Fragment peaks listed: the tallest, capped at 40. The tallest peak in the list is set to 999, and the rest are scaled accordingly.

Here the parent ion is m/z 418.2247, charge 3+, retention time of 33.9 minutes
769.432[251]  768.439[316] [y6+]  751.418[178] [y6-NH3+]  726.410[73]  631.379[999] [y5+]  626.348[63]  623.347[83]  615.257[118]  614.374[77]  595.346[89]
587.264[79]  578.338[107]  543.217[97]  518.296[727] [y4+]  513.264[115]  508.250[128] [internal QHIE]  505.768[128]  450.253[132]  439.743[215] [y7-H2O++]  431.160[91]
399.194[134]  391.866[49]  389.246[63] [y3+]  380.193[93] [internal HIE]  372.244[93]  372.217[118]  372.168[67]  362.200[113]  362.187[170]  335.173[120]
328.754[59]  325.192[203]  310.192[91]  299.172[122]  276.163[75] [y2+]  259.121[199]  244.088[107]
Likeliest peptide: DQLQHIEITR, 65%; DQLQHLEITR, 35%
Precursor neutral mass: 1251.652 Da

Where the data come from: The biological source of the sample is Flavobacterium johnsoniae. Recorded for this sample: medium: CYE medium. Proteolysis was carried out with trypsin. Instrument = timsTOF Pro.